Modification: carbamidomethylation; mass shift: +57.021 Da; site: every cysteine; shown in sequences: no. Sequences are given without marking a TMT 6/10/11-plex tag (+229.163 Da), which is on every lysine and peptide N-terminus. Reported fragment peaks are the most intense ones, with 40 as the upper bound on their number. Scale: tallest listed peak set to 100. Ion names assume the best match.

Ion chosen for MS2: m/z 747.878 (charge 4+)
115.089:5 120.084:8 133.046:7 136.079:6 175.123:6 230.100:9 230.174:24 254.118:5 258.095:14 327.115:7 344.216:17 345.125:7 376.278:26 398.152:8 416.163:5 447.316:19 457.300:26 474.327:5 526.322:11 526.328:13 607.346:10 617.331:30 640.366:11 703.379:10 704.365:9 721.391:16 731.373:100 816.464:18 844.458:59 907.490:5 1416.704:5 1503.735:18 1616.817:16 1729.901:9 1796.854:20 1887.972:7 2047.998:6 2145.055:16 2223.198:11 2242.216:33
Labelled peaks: Imm-F at 120.084 | Imm-Y at 136.079
Call: ETYCGTIGFEFMYVSDQAQKR
Probability: 0.60
Observed mass: 2987.483 Da

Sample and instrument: This one is from Cupriavidus necator H16. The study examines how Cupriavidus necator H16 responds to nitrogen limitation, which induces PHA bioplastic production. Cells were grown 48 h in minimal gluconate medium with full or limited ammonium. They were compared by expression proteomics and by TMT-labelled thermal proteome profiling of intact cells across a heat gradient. Recorded for this sample: strain: H16; material: cells. Proteins were proteolysed with trypsin. The mass spectrometer was Q Exactive. The peak lists were processed by MaxQuant, which moves fragments of known charge to their 1+ m/z.